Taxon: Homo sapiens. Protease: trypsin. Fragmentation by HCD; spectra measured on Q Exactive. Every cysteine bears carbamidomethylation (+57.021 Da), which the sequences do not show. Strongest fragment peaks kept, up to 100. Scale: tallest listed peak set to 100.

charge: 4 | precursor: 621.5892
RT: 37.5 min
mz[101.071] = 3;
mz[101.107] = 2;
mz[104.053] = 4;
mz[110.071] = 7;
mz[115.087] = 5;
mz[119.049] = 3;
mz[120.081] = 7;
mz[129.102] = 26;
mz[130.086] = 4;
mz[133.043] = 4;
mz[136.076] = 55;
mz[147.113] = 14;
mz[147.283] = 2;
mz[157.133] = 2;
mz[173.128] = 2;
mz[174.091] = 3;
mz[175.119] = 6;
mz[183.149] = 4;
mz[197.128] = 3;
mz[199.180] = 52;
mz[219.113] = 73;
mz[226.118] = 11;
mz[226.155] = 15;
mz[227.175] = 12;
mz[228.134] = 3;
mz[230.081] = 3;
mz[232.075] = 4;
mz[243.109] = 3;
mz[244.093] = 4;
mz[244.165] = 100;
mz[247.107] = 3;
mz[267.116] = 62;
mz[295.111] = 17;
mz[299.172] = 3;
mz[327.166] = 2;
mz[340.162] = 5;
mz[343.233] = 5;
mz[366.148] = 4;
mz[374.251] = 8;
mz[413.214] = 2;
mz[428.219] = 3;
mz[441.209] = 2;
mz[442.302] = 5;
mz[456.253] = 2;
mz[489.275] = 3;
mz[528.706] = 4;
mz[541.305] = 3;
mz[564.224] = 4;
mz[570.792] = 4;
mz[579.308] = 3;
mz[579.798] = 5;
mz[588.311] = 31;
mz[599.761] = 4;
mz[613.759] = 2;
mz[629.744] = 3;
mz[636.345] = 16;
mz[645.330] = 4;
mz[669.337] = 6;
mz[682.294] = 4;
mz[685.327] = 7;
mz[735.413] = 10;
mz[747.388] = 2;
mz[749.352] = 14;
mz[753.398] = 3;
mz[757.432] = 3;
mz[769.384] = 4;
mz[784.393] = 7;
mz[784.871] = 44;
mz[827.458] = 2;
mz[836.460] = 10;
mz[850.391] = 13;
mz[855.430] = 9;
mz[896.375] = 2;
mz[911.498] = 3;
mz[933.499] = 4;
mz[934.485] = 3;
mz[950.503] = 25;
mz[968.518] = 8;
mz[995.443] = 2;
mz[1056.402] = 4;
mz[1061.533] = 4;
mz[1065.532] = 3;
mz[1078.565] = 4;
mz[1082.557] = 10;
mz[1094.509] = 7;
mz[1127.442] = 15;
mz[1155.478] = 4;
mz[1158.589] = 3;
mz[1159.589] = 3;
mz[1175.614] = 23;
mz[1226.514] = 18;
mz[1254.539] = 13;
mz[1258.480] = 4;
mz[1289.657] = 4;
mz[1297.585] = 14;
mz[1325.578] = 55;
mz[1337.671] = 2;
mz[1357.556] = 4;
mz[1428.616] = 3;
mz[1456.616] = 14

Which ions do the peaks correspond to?
y1 = 175.12; y3 = 374.25; y4 = 489.28; y5 = 636.35; y6 = 735.41; y7 = 836.46; y8 = 950.50; y9 = 1078.57; y10 = 1175.61; y10^2 = 588.31; y11 = 1289.66; y11^2 = 645.33; b2 = 227.18; b9 = 911.50; b9^2 = 456.25; y9-17 = 1061.53; y10-17 = 1158.59; y10-18^2 = 579.31; y10-17^2 = 579.80; b21-17^2 = 1082.56; a2 = 199.18; int GDA = 244.09; int QVA = 299.17; int NPQ = 340.16; int NQVA = 413.21; int PQNT = 441.21; immonium Q = 101.07; immonium K = 101.11; immonium F = 120.08; y10-17 isotope = 1159.59

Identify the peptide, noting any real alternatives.
LIGDAAKNQVALNPQNTVFDAKR, 0.99

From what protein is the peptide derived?
Heat shock 70 kDa protein 1A (HSPA1A, P0DMV8), residues 50 to 72.

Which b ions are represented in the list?
b2 and b9.

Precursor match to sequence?
Calc. m/z 621.5896, error -0.6 ppm.